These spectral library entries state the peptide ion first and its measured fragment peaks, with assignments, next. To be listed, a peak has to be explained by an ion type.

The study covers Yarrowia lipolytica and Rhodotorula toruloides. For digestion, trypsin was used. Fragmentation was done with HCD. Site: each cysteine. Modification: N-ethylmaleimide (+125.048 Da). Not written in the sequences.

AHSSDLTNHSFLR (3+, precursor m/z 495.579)
110.071;42 <immonium H>
175.118;23 <y1>
181.108;18 <a2>
209.102;79 <b2>
330.184;17 <y5++>
435.270;11 <y3>
437.731;22 <y7++>
471.901;58 <y12+++>
485.760;8 <y8-NH3++>
489.576;54 <p-H2O+++>
489.904;23 <p-NH3+++>
522.304;46 <y4>
551.785;31 <y9++>
595.301;23 <y10++>
629.813;14 <y11-H2O++>
630.302;17 <y11-NH3++>
638.818;100 <y11++>
659.364;15 <y5>
773.400;19 <y6>
874.451;28 <y7>
Confidence in the match: high

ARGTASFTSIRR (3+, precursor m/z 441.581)
112.087;10 <immonium R-NH3>
120.080;69 <immonium F>
175.118;63 <y1>
211.118;24 <b2-NH3>
433.744;10 <y7++>
435.577;57 <p-H2O+++>
457.250;11 <b5>
514.311;29 <y4-NH3>
516.290;15 <a6>
526.280;28 <b6-H2O>
531.332;12 <y4>
539.297;15 <y10-H2O++>
544.284;51 <b6>
548.299;100 <y10++>
574.812;43 <b11++>
615.354;35 <y5-NH3>
617.836;23 <y11-NH3++>
632.380;10 <y5>
691.353;29 <b7>
Confidence in the match: high